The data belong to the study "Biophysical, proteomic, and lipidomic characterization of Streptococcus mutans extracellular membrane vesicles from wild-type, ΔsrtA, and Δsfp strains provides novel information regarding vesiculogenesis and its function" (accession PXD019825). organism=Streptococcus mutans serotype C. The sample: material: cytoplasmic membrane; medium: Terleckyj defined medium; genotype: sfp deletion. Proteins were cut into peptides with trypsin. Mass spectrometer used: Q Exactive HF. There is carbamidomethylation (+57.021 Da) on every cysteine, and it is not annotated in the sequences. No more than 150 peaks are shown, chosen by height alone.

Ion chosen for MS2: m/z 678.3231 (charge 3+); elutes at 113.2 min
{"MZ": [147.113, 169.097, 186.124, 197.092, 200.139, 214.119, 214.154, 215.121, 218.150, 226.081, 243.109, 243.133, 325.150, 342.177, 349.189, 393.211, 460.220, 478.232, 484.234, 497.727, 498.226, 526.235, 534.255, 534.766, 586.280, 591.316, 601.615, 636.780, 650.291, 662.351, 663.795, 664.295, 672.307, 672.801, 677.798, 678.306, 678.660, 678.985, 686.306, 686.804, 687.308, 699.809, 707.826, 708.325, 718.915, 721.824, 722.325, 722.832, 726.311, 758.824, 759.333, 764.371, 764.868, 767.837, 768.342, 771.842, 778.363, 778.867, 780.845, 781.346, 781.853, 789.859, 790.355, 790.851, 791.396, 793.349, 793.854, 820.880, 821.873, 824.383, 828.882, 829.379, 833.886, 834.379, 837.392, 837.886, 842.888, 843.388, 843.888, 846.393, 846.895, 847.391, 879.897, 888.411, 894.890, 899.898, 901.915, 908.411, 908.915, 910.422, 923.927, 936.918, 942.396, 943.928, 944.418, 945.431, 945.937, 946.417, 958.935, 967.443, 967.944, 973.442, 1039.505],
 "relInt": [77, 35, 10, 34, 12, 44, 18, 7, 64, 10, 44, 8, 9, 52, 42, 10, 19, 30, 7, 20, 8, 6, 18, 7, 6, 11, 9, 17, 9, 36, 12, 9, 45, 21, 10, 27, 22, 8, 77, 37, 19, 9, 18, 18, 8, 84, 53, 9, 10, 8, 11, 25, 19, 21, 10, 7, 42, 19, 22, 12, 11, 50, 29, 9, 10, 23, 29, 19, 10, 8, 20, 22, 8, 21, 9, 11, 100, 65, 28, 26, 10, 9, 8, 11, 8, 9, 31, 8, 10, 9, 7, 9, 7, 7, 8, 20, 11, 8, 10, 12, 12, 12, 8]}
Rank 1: VNQIGTLTETFEAIEMAK with a calcium ion in place of two protons (+37.947 Da); the site is not settled
Posterior probability: 0.90
Alternative assignments: none found
Species: Streptococcus mutans; Precursor neutral mass: 2031.947 Da
Peaks accounted for: 147.113 y1, 218.150 y2, 349.189 y3, 478.232 y4, 591.316 y5, 662.351 y6, 791.396 y7, 1039.505 y9, 789.859 y14^2, 846.393 y15^2, 910.422 y16^2, 967.443 y17^2, 214.119 b2, 342.177 b3, 200.139 y2-H2O, 460.220 y4-H2O, 780.845 y14-H2O^2, 837.392 y15-H2O^2, 837.886 y15-NH3^2, 901.915 y16-NH3^2, 958.935 y17-NH3^2, 197.092 b2-NH3, 325.150 b3-NH3, 186.124 a2, 215.121 b2 iso1, 781.346 y14-H2O^2 iso1, 781.853 y14-H2O^2 iso2, 790.355 y14^2 iso1, 790.851 y14^2 iso2, 846.895 y15^2 iso1, 847.391 y15^2 iso2, 967.944 y17^2 iso1